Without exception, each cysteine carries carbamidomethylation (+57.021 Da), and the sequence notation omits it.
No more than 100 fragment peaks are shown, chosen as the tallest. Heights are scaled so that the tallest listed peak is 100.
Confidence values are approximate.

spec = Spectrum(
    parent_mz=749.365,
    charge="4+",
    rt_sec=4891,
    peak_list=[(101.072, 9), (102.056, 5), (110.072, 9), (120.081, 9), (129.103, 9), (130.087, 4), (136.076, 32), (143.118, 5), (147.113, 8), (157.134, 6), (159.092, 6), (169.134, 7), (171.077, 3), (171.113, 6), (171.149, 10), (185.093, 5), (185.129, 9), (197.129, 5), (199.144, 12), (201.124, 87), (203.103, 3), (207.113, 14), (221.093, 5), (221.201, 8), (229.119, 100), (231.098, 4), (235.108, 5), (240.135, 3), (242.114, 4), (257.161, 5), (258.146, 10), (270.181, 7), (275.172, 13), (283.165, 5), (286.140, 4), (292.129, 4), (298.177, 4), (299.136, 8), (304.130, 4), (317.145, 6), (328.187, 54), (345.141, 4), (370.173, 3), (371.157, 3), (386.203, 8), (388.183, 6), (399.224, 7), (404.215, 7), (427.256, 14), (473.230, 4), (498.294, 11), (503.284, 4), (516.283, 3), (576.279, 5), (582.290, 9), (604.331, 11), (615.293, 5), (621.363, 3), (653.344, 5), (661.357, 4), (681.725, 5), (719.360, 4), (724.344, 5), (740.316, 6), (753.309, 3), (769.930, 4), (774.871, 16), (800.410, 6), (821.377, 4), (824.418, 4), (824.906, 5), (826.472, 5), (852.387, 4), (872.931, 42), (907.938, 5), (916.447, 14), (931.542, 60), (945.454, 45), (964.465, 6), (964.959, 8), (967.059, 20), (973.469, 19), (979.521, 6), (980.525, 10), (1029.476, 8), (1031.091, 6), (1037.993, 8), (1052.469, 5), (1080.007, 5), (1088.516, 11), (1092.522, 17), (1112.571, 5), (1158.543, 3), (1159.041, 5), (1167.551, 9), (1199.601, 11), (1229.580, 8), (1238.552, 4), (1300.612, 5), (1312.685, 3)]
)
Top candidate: DLVVAYGTTENSPVTFAHFPEDTVEQK
Assignment confidence: secure
Modified residues: none; Molecular formula: C134H200N32O46; Theoretical neutral mass: 2993.4294 Da; Protein's organism: Homo sapiens; Precursor neutral mass: 2993.431 Da; Stretches of unproven order: D1-L2, G7-T8, P13-V14, P20-E21
Ion assignments: 101.072 imm Q; 102.056 imm E; 110.072 imm H; 120.081 imm F; 129.103 y1-H2O; 130.087 y1-NH3; 136.076 imm Y; 143.118 VA-CO internal; 147.113 y1; 169.134 PV-CO internal; 171.113 VA internal; 171.149 VV-CO internal; 185.093 SP internal; 197.129 PV internal; 199.144 VV internal; 201.124 a2; 203.103 TT internal; 207.113 AY-CO internal; 221.093 YG internal; 229.119 b2; 231.098 TE internal; 235.108 AY internal; 257.161 y2-H2O; 258.146 y2-NH3; 270.181 VVA internal; 275.172 y2; 292.129 AYG internal; 298.177 PVT internal; 299.136 NSP internal; 328.187 b3; 345.141 TEN internal; 386.203 y3-H2O; 404.215 y3; 427.256 b4; 473.230 y8^2; 498.294 b5; 503.284 y4; 516.283 PVTFA internal; 582.290 y15^3; 604.331 y5; 615.293 y10^2; 653.344 PVTFAH internal; 661.357 b6; 719.360 y6; 724.344 y12^2; 774.871 y13^2; 872.931 y15^2; 907.938 y16-NH3^2; 916.447 y16^2; 945.454 y8; 964.465 y17-H2O^2; 964.959 y17-NH3^2; 973.469 y17^2; 1029.476 y18-NH3^2; 1037.993 y18^2; 1080.007 y19-NH3^2; 1088.516 y19^2; 1092.522 y9; 1158.543 y21-H2O^2; 1159.041 y21-NH3^2; 1167.551 y21^2; 1229.580 y10; 1300.612 y11

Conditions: The biological source of the sample is Homo sapiens. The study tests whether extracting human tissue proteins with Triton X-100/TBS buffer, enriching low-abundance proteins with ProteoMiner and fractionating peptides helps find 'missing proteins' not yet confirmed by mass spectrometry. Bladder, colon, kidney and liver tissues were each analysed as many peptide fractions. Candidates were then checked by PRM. The proteins underwent trypsin digestion. Fragment ions were generated by HCD.